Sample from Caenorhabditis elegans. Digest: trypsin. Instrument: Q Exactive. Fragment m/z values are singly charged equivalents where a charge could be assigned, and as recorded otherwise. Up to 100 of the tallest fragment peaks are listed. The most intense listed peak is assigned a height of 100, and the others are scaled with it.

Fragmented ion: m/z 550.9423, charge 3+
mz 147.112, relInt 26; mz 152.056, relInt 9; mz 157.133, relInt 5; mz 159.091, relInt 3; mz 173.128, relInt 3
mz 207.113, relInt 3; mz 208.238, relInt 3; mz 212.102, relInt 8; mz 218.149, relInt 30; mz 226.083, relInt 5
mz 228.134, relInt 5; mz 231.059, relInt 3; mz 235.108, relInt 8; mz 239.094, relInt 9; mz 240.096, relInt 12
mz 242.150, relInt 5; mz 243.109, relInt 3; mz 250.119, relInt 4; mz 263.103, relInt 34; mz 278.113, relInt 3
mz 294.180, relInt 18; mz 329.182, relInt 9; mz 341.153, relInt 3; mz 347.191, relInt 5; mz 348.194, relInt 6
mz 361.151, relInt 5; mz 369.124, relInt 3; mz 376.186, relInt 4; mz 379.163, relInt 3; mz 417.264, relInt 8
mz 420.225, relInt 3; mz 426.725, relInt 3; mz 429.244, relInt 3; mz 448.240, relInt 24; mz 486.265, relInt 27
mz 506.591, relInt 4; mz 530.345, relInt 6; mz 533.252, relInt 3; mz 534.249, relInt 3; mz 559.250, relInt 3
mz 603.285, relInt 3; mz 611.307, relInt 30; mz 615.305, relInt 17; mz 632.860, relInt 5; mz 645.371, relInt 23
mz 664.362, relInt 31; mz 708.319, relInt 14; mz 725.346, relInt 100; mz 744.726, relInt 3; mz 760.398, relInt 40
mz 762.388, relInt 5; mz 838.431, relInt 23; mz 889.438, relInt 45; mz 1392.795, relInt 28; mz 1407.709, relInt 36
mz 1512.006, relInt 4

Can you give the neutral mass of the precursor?
Mass (neutral) 1649.805 Da, computed as (m/z − 1.00728) × 3.

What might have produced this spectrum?
RFLIDDEFEGPNAK (secure)

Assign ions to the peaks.
b7 889.438
b6 760.398
y2 218.149
y5 486.265
y1 147.112
b5 645.371
y6 615.305
b3 417.264
b4 530.345
y4 429.244

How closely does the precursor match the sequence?
The m/z calculates to 550.9423, so the error is +0.1 ppm.

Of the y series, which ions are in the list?
y1, y2, y4, y5 and y6.